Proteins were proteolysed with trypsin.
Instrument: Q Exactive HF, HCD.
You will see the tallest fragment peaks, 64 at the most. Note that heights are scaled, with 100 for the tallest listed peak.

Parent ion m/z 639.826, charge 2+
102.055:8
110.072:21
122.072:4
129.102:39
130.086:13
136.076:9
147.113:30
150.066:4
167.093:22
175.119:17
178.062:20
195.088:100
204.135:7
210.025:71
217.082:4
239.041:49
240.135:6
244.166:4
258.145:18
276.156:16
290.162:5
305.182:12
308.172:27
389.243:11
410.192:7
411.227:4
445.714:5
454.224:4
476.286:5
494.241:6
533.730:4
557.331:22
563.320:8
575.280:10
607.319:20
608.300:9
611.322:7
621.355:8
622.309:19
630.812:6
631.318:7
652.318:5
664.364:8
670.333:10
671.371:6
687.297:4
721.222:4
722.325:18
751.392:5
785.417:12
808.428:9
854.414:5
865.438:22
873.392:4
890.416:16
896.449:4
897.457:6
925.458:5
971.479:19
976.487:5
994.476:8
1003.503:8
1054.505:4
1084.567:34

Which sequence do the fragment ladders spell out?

Neutral mass 1277.637 Da (precursor m/z 639.826, 2+).

y series from the C-terminal end, starting value H2O + H+ (19.018):
y1 147.113: +128.095 = K
y2 276.156: +129.043 = E
y3 389.243: +113.087 = L/I
y5 557.331: +168.088 = possibly A + P (order not shown)
y6 671.371: +114.040 = N
y7 785.417: +114.046 = N
y8 971.479: +186.062 = E(+57.02)
y9 1084.567: +113.088 = L/I
How far from the last y ion to MH+? 194.08 = possibly G + H (order not shown)

b ladder, read from the N-terminal end, beginning with a proton (1.007):
b2 195.088: +194.081 = possibly G + H (order not shown)
b3 308.172: +113.084 = L/I
b4 494.241: +186.069 = E(+57.02)
b6 722.325: +228.084 = possibly M + P, or N + N (order not shown)
b8 890.416: +168.091 = possibly A + P (order not shown)
b9 1003.503: +113.087 = L/I
Gap from the last b ion to MH+ - H2O: 257.13 = possibly A + W, or E + K, or R + T (order not shown)

Putting the steps together: <194.081>LE(cam)NN<168.091>LEK. This is not a full sequence. Mass does not tell L from I, so L stands for either.

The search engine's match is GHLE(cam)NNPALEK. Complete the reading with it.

194.081 = GH (calculated 194.080)
168.091 = PA (calculated 168.090)
Whole peptide: calculated 1277.636 Da, measured 1277.637.

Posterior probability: 90%
Matched peaks: 195.088 -> b(2), 129.102 -> y(1)-H2O, 1084.567 -> y(9), 147.113 -> y(1), 308.172 -> b(3), 557.331 -> y(5), 167.093 -> a(2), 110.072 -> immonium H, 971.479 -> y(8), 722.325 -> b(6), 258.145 -> y(2)-H2O, 276.156 -> y(2), 890.416 -> b(8), 130.086 -> y(1)-NH3, 785.417 -> y(7), 389.243 -> y(3), 1003.503 -> b(9), 102.055 -> immonium E, 410.192 -> b(7)^2, 611.322 -> y(10)^2, 631.318 -> prec-NH3^2, 630.812 -> prec-H2O^2, 494.241 -> b(4), 671.371 -> y(6), 290.162 -> b(3)-H2O, 445.714 -> b(8)^2, 411.227 -> int PALE, 873.392 -> b(8)-NH3